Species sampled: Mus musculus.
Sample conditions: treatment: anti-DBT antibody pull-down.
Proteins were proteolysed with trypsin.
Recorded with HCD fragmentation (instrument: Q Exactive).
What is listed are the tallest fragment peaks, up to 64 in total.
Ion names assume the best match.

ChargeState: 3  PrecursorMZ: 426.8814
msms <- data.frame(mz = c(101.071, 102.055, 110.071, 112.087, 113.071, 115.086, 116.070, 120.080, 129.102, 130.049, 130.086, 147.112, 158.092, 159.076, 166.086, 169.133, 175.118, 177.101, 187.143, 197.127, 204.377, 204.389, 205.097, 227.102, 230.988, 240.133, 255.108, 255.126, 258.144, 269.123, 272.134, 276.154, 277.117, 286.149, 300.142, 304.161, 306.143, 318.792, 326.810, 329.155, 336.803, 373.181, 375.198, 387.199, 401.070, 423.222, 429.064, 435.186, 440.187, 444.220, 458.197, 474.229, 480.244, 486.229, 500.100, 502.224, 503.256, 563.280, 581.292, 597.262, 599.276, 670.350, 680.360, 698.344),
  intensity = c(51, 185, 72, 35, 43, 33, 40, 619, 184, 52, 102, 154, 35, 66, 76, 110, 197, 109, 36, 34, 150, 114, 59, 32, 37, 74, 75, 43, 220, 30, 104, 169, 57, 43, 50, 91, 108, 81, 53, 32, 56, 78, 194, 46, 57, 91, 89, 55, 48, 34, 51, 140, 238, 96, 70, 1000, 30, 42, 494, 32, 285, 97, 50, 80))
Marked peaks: 502.224 (b4+) | 120.080 (F immonium) | 581.292 (y5+) | 599.276 (b5+) | 480.244 (y4+) | 258.144 (y2-H2O+) | 102.055 (E immonium) | 129.102 (y1-H2O+) | 276.154 (y2+) | 147.112 (y1+) | 474.229 (a4+) | 169.133 (internal PV-CO) | 177.101 (internal GF-CO) | 306.143 (internal TGF) | 272.134 (b2+) | 130.086 (y1-NH3+) | 670.350 (a6+) | 423.222 (y3+) | 698.344 (b6+) | 373.181 (b3+) | 255.108 (b2-NH3+) | 159.076 (internal TG) | 205.097 (internal GF) | 277.117 (internal FQ[Deamidated]) | 435.186 (internal TGFQ[Deamidated]) | 300.142 (b5++) | 680.360 (y6+) | 387.199 (internal RTE) | 563.280 (y5-H2O+) | 112.087 (R-NH3 immonium) | 197.127 (internal PV) | 227.102 (internal EP)
Interpretation: DRTEPVTGFQ[Deamidated]K (99%)
Modified residues: deamidation on Q10
Protein match: Lipoamide acyltransferase component of branched-chain alpha-keto acid dehydrogenase complex, mitochondrial (Dbt, P53395)
Residues: 251-261
Protein's organism: Mus musculus
Precursor neutral mass: 1277.622 Da
Residues whose order the peaks leave open: D1-R2